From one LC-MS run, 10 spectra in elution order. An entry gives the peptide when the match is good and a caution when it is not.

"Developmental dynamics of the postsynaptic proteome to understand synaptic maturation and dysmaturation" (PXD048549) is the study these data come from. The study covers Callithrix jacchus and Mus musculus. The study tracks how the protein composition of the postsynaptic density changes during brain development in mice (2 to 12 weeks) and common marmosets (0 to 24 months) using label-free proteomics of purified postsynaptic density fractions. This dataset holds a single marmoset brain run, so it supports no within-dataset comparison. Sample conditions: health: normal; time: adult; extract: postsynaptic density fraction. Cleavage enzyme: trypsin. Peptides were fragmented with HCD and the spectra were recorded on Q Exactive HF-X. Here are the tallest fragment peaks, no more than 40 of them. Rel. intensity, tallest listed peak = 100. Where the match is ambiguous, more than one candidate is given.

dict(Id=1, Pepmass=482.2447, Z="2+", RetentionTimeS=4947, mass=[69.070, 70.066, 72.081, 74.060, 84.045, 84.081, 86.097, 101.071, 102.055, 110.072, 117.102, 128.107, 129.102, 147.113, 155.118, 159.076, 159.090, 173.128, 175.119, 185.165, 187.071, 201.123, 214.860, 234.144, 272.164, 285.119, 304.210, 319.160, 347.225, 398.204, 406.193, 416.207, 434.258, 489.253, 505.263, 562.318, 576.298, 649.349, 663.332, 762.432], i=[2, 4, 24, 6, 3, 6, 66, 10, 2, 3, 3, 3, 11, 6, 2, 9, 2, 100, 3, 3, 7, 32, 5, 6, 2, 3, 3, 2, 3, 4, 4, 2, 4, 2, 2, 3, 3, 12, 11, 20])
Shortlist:
1. DAISAVSGDK via the M+1 peak 95%
Matched intensity: 38%; From protein: Microtubule associated protein 1B (MAP1B, F6RH40); Species: Callithrix jacchus; Residues the ladder does not order: D1-A2, G8-D9
Fragment matches: 72.081 = V immonium, 84.081 = K-NH3 immonium, 86.097 = L/I immonium, 129.102 = y1-H2O, 147.113 = y1, 159.076 = a2, 187.071 = b2, 319.160 = y3, 406.193 = y4, 505.263 = y5, 576.298 = y6, 663.332 = y7

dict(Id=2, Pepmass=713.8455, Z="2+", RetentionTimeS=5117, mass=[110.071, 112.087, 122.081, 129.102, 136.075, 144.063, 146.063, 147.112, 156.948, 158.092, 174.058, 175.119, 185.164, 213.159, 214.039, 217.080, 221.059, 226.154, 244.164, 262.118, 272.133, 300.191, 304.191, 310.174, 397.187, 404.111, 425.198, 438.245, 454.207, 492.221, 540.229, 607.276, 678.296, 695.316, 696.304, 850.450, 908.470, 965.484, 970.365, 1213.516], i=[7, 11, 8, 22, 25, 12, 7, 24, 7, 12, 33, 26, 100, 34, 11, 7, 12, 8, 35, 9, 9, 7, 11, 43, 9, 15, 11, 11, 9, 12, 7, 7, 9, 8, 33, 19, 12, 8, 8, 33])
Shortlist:
1. VISC(+58.01)DGGGGALGHPK via the M+1 peak 99%
Matched intensity: 45%; Residues the ladder does not order: V1-I2, G6-L11, G12-H13
Fragment matches: 110.071 = H immonium, 129.102 = y1-H2O, 147.112 = y1, 185.164 = a2, 213.159 = b2, 226.154 = y2-H2O, 244.164 = y2, 300.191 = b3, 438.245 = y4, 850.450 = y10, 965.484 = y11, 1213.516 = y13

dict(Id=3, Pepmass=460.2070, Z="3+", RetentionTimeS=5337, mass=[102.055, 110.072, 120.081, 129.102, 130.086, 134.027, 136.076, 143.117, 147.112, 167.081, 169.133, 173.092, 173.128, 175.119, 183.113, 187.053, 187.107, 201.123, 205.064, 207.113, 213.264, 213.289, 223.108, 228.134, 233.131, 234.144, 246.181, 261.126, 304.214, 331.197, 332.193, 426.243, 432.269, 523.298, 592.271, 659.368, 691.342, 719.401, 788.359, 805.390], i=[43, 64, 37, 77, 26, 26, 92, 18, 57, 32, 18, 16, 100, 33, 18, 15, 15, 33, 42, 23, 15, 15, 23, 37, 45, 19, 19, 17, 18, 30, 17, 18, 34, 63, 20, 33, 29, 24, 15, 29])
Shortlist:
1. C(+58.01)AEDIEHPPPGR 65%
2. another sequence or form 35%
Fragment matches: 102.055 = E immonium, 110.072 = H immonium, 134.027 = a1, 175.119 = y1, 205.064 = a2, 426.243 = y4, 523.298 = y5

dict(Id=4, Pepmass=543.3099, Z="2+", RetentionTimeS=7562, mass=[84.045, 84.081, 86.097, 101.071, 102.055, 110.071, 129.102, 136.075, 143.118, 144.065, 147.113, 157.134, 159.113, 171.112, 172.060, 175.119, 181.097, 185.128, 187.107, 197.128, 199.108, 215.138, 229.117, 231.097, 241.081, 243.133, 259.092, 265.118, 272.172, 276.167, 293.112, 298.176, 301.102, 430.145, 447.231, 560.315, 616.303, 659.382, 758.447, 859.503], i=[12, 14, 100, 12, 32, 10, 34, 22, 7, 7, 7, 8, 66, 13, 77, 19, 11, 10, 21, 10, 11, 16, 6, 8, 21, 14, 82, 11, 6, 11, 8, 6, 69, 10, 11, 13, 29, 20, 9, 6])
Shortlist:
1. GAPTVVLSQGR via the M+1 peak 95%
Matched intensity: 24%; From protein: Dihydropyrimidinase-related protein 4 (DPYSL4, U3CTK5); Species: Callithrix jacchus; Residues the ladder does not order: G1-P3, S8-G10
Fragment matches: 84.045 = Q-NH3 immonium, 86.097 = L/I immonium, 101.071 = a2, 175.119 = y1, 298.176 = int. PTV, 447.231 = y4, 560.315 = y5, 659.382 = y6, 758.447 = y7, 859.503 = y8

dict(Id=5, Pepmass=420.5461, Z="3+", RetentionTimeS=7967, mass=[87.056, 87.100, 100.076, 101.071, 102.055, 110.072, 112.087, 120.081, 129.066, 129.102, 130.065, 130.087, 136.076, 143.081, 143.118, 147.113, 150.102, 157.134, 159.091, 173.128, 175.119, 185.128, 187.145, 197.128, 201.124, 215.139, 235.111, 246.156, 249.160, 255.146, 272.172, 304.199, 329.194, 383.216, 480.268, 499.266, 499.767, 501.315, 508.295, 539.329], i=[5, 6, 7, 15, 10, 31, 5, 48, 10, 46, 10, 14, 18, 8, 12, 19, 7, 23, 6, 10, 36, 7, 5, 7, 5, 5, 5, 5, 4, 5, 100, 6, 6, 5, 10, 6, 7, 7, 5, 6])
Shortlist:
1. SMHYIFPHAR via the M+1 peak 40%
2. another sequence or form 60%
Fragment matches: 110.072 = H immonium, 112.087 = R-NH3 immonium, 120.081 = F immonium, 136.076 = Y immonium, 175.119 = y1, 246.156 = y2, 383.216 = y3, 480.268 = y4

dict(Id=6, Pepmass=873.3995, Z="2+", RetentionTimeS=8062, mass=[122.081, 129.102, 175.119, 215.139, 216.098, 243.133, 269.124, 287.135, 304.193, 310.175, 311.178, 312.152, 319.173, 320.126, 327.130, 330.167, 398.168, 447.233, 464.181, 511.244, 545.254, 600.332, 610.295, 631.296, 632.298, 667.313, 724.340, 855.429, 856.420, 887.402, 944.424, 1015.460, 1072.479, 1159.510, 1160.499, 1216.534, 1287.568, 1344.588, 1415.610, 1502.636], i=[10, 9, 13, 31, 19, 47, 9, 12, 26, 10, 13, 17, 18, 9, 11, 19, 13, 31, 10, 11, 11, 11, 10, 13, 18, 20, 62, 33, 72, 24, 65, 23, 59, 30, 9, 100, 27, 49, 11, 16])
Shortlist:
1. LESAGAGSGAGYGGYGAGSR via the M+1 peak 99%
Matched intensity: 70%; From protein: SH3 and multiple ankyrin repeat domains protein 1 (SHANK1, A0A2R8M8N6); Species: Callithrix jacchus; Residues the ladder does not order: L1-E2, G16-A17, G18-S19
Fragment matches: 175.119 = y1, 215.139 = a2, 216.098 = int. SAG, 243.133 = b2, 287.135 = int. SAGA, 312.152 = b3-H2O, 319.173 = y3, 330.167 = b3, 447.233 = y5, 511.244 = b6-H2O, 610.295 = y6, 667.313 = y7, 724.340 = y8, 887.402 = y9, 944.424 = y10, 1015.460 = y11, 1072.479 = y12, 1159.510 = y13, 1216.534 = y14, 1287.568 = y15, 1344.588 = y16, 1415.610 = y17

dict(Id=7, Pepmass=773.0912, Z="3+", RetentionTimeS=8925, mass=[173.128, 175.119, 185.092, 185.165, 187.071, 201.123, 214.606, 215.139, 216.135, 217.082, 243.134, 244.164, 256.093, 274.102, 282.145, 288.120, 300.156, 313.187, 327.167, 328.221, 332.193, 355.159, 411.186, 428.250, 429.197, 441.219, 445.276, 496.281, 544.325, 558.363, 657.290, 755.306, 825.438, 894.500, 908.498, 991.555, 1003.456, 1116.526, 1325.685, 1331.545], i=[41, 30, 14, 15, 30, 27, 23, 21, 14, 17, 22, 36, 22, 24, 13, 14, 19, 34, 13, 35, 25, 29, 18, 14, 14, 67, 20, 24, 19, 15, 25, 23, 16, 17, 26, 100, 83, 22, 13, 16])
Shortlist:
1. GESVKPSLQSPSKPPIQQPSPK via the M+1 peak 90%
Matched intensity: 35%; From protein: Protein piccolo (PCLO, F7GR19); Species: Callithrix jacchus; Residues the ladder does not order: G1-E2, V4-K5, P6-K13, P15-Q18, P19-S20, P21-K22
Fragment matches: 187.071 = b2, 244.164 = y2, 256.093 = b3-H2O, 274.102 = b3, 282.145 = int. PSP, 313.187 = y3-H2O, 355.159 = b4-H2O, 428.250 = y4, 496.281 = y9^2, 894.500 = y8, 908.498 = y17^2, 991.555 = y9

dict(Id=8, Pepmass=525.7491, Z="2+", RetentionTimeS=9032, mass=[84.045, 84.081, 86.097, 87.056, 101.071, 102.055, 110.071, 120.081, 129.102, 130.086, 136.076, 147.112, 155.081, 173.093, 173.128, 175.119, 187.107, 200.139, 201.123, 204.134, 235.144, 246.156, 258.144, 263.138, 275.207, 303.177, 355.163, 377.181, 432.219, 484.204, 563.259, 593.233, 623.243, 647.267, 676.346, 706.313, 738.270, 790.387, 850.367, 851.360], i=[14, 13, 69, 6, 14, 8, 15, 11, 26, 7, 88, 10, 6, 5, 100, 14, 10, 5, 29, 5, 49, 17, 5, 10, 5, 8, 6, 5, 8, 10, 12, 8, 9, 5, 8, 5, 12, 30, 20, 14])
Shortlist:
1. SIGSLC(+58.01)ADAR 99%
Matched intensity: 39%; Residues the ladder does not order: S1-I2, A7-D8
Fragment matches: 86.097 = L/I immonium, 173.128 = a2, 175.119 = y1, 201.123 = b2, 246.156 = y2, 258.144 = b3, 432.219 = y4, 593.233 = y5, 706.313 = y6, 850.367 = y8

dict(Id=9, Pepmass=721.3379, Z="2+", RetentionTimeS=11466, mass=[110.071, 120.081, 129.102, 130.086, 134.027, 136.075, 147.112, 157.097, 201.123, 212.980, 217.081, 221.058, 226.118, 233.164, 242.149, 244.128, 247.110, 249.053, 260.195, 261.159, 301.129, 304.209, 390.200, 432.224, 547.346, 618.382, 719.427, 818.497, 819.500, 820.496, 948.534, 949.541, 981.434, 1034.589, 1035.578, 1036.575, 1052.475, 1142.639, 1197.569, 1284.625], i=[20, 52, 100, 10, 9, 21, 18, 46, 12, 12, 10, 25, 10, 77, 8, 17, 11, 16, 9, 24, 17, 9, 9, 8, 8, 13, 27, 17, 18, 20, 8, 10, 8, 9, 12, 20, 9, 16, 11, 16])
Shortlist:
1. FIEAGQYNSHLY 65%
2. another sequence or form 35%
Fragment matches: 110.071 = H immonium, 120.081 = F immonium, 136.075 = Y immonium, 233.164 = a2, 261.159 = b2, 390.200 = b3, 432.224 = y3, 981.434 = y8, 1052.475 = y9

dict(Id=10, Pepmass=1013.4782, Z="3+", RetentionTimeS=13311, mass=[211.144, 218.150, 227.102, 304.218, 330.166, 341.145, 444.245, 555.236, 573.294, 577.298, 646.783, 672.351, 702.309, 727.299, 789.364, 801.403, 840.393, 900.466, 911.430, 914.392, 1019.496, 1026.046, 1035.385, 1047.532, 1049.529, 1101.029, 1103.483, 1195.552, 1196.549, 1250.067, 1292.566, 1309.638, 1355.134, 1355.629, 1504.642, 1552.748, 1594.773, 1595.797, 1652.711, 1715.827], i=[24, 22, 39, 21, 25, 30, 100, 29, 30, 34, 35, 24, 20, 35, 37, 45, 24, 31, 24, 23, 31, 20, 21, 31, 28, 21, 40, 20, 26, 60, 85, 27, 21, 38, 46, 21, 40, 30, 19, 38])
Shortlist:
1. SLEPLPSSGPDFGGLGEEAEFVEVEPEAK plus a sodium ion in place of a proton (+21.982 Da), site not determined 40%
2. another sequence or form 60%
Fragment matches: 218.150 = y2, 330.166 = b3, 444.245 = y4, 573.294 = y5, 672.351 = y6, 801.403 = y7, 900.466 = y8, 1047.532 = y9, 1250.067 = y24^2, 1355.134 = y26^2, 1355.629 = y26^2 isotope, 1715.827 = y16-NH3